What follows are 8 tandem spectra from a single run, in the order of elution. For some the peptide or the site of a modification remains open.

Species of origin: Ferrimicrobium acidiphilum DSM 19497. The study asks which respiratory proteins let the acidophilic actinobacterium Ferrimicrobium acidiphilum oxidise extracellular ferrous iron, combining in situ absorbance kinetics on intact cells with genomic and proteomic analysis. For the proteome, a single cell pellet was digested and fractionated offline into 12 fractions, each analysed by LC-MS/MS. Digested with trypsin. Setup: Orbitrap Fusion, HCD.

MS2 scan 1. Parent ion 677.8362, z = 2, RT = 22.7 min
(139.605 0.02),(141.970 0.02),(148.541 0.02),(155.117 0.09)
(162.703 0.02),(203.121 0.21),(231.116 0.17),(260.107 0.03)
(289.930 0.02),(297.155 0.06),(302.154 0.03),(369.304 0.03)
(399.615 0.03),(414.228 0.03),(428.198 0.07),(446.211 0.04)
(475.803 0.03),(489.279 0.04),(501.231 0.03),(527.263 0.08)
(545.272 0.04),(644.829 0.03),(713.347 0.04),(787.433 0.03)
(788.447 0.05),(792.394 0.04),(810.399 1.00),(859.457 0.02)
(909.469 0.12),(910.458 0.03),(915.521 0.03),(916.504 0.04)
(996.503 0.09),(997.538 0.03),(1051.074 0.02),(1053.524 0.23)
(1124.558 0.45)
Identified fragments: {"713.347": "y(6)", "810.399": "y(7)", "909.469": "y(8)", "996.503": "y(9)", "1053.524": "y(10)", "527.263": "y(10)++", "1124.558": "y(11)", "231.116": "b(2)", "302.154": "b(3)", "446.211": "b(5)", "545.272": "b(6)", "792.394": "y(7)-H2O", "428.198": "b(5)-H2O", "203.121": "a(2)", "260.107": "internal-MAG", "501.231": "internal-PSTSQ"}
Possible identities:
* VMAGSVPSTSQYK	very high, 99%
Explained intensity: 80%; Species: Ferrimicrobium acidiphilum

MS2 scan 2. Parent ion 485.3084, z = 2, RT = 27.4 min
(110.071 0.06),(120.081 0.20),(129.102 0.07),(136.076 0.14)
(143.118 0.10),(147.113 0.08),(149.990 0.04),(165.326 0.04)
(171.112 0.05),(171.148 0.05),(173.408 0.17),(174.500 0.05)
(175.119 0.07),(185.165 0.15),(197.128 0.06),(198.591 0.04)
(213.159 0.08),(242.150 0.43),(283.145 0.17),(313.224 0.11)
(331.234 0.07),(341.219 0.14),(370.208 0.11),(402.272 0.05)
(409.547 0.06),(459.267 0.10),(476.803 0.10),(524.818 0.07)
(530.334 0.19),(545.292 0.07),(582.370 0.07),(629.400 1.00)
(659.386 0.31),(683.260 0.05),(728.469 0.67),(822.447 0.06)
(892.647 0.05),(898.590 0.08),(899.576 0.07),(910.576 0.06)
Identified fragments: {"147.113": "y(1)", "331.234": "y(3)", "402.272": "y(4)", "530.334": "y(5)", "629.400": "y(6)", "728.469": "y(7)", "242.150": "b(3)", "341.219": "b(4)", "129.102": "y(1)-H2O", "313.224": "y(3)-H2O", "143.118": "internal-GL-CO", "171.112": "internal-GL", "185.165": "internal-LV-CO", "213.159": "internal-LV", "370.208": "internal-VQAA"}
Possible identities:
* AGLVVQAALK	very high, 99%
Explained intensity: 60%; Species: Ferrimicrobium acidiphilum

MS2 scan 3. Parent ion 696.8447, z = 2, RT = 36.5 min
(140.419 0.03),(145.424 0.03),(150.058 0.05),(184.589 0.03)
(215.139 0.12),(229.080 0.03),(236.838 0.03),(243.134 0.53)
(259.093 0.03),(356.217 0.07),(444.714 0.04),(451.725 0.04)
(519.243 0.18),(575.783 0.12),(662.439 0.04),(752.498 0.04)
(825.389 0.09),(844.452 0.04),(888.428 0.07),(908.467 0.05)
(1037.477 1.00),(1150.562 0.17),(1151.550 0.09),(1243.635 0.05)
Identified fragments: {"150.058": "y(1)", "825.389": "y(7)", "1037.477": "y(9)", "519.243": "y(9)++", "1150.562": "y(10)", "575.783": "y(10)++", "243.134": "b(2)", "356.217": "b(3)", "1243.635": "b(11)", "215.139": "a(2)"}
Possible identities:
* LEIPDDRFTGVM	moderate, 80%

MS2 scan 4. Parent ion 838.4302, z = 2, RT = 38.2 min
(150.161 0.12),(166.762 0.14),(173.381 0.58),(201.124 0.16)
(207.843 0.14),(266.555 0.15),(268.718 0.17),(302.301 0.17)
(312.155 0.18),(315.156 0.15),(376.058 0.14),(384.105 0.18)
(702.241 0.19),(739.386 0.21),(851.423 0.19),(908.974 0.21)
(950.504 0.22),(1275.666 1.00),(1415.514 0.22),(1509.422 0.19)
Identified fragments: {"851.423": "y(7)", "950.504": "y(8)", "1275.666": "y(11)", "201.124": "b(2)", "312.155": "b(3)-H2O"}
Possible identities:
* ISEAPEVVIDFTEAR	high, 90%
Explained intensity: 37%; Species: Ferrimicrobium acidiphilum

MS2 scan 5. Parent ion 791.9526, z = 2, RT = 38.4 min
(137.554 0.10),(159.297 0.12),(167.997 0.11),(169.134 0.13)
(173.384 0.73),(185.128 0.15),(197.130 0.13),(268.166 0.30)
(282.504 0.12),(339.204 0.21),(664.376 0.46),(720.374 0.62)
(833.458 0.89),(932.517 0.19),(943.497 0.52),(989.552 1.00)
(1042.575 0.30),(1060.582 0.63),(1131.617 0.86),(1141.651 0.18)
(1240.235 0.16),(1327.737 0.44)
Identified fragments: {"720.374": "y(8)", "833.458": "y(9)", "932.517": "y(10)", "989.552": "y(11)", "1060.582": "y(12)", "1131.617": "y(13)", "1327.737": "y(15)", "664.376": "y(15)++", "185.128": "b(2)", "1042.575": "y(12)-H2O", "169.134": "internal-PV-CO", "197.130": "internal-PV", "268.166": "internal-APV", "339.204": "internal-AAPV"}
Possible identities:
* IAAPVAAGVLGGSMLGAK	high, 90%
Explained intensity: 76%; Species: Ferrimicrobium acidiphilum

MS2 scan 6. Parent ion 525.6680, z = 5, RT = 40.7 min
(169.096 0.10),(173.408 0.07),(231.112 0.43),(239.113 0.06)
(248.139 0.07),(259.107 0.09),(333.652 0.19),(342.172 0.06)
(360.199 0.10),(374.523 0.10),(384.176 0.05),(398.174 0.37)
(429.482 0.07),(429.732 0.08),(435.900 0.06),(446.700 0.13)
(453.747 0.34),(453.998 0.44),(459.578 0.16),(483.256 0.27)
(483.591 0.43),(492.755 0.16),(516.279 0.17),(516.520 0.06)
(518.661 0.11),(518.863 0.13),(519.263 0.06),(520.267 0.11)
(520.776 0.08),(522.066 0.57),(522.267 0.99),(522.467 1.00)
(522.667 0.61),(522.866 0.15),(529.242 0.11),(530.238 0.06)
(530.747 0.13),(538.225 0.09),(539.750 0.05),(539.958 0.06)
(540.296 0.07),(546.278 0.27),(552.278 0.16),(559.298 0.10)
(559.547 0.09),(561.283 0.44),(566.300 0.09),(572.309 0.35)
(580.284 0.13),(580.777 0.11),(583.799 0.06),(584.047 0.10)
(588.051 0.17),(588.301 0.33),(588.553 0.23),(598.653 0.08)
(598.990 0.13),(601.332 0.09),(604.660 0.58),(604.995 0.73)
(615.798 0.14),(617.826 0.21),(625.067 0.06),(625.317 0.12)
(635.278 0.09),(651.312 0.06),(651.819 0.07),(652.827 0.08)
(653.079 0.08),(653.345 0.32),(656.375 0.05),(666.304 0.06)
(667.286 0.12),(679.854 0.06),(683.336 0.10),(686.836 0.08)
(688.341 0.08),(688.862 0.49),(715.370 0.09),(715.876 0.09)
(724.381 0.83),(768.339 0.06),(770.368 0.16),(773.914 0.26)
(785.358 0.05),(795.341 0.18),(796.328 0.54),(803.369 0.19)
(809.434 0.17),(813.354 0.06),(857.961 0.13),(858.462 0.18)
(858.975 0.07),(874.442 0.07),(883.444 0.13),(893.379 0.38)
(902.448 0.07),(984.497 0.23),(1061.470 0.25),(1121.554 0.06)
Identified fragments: {"360.199": "y(3)", "546.278": "y(4)", "683.336": "y(5)", "342.172": "y(5)++", "770.368": "y(6)", "883.444": "y(7)", "984.497": "y(8)", "492.755": "y(8)++", "1121.554": "y(9)", "561.283": "y(9)++", "374.523": "y(9)+++", "617.826": "y(10)++", "653.345": "y(11)++", "435.900": "y(11)+++", "688.862": "y(12)++", "459.578": "y(12)+++", "724.381": "y(13)++", "483.256": "y(13)+++", "773.914": "y(14)++", "516.279": "y(14)+++", "809.434": "y(15)++", "539.958": "y(15)+++", "857.961": "y(16)++", "572.309": "y(16)+++", "604.660": "y(17)+++", "813.354": "b(7)", "539.750": "b(10)++", "552.278": "y(9)-H2O++", "679.854": "y(12)-H2O++", "715.370": "y(13)-H2O++", "259.107": "b(2)-NH3", "529.242": "b(5)-H2O", "666.304": "b(6)-H2O", "667.286": "b(6)-NH3", "333.652": "b(6)-H2O++", "795.341": "b(7)-H2O", "796.328": "b(7)-NH3", "398.174": "b(7)-H2O++", "893.379": "b(8)-NH3", "446.700": "b(8)-H2O++", "1061.470": "b(10)-NH3", "530.747": "b(10)-H2O++", "580.284": "b(11)-H2O++", "580.777": "b(11)-NH3++", "615.798": "b(12)-H2O++", "651.312": "b(13)-H2O++", "686.836": "b(14)-H2O++", "248.139": "a(2)", "785.358": "a(7)", "522.066": "precursor-H2O^5", "522.267": "precursor-NH3^5", "169.096": "internal-PA", "239.113": "internal-HT", "483.591": "y(13)+++ isotope", "522.467": "precursor-NH3^5 isotope", "522.667": "precursor-NH3^5 2nd isotope", "522.866": "precursor-NH3^5 3rd isotope", "540.296": "y(15)+++ isotope", "604.995": "y(17)+++ isotope", "651.819": "b(13)-H2O++ isotope", "715.876": "y(13)-H2O++ isotope", "858.462": "y(16)++ isotope"}
Possible identities:
* QFN[Deamidated]GVHEPPAVAAALHTLSHWNAR	high, 90%
* Q[Deamidated]FNGVHEPPAVAAALHTLSHWNAR	very low, 5%
Explained intensity: 76%; Species: Ferrimicrobium acidiphilum

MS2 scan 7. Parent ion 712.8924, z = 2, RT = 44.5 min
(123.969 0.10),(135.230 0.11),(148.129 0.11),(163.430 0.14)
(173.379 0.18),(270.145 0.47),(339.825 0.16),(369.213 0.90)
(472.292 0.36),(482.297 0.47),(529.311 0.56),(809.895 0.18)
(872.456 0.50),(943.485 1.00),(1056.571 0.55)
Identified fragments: {"472.292": "y(4)", "529.311": "y(5)", "872.456": "y(8)", "943.485": "y(9)", "1056.571": "y(10)", "270.145": "b(2)", "369.213": "b(3)", "482.297": "b(4)"}
Possible identities:
* [Formyl]-IQVIADEVGPSLR	high, 90%
Explained intensity: 83%; Species: Ferrimicrobium acidiphilum

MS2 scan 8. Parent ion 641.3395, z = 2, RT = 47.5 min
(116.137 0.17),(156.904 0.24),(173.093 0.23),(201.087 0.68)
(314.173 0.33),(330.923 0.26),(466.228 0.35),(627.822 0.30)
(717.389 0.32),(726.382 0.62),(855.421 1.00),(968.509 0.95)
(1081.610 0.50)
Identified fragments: {"466.228": "y(3)", "726.382": "y(5)", "855.421": "y(6)", "968.509": "y(7)", "1081.610": "y(8)", "201.087": "b(2)", "314.173": "b(3)", "173.093": "a(2)"}
Possible identities:
* AEIIEFLTW[Dioxidation]K	high, 85%
Explained intensity: 78%; Species: Ferrimicrobium acidiphilum